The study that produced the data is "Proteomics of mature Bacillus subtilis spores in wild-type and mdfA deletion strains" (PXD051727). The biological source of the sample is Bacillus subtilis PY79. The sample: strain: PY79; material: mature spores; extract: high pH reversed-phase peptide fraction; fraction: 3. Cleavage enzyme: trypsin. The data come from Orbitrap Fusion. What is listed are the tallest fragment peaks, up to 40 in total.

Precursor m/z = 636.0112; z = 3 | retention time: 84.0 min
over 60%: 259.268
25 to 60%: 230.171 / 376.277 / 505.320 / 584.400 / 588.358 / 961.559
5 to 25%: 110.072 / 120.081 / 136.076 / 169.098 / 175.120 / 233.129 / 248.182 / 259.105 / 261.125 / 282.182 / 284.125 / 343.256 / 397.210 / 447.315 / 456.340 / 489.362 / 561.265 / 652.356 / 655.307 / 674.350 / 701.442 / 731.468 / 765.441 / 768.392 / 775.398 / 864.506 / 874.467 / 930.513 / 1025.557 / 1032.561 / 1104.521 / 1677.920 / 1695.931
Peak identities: {"136.076": "imm(Y)", "230.171": "intact tag", "259.105": "b3", "282.182": "internal PAL", "284.125": "internal DPA", "376.277": "y1", "397.210": "internal IDPA", "505.320": "y2", "588.358": "y3-CH4SO", "652.356": "y3", "655.307": "b7", "701.442": "y4-CH4SO", "765.441": "y4", "768.392": "b8", "864.506": "y5-CH4SO", "961.559": "y6-CH4SO", "1025.557": "y6"}
Putative IDs:
#1 SGNIDPALIPYIM(ox)EK(tmt) (prob. 99%)
PTMs: oxidation on M13 and a TMT 6/10/11-plex tag on K15
Molecular formula: C83[13C]4H141N18[15N]O26S
Monoisotopic mass: 1905.0120 Da
Mass error: -0.1 ppm
Bonds covered: 8 of 14
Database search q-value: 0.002
Protein's organism: Bacillus subtilis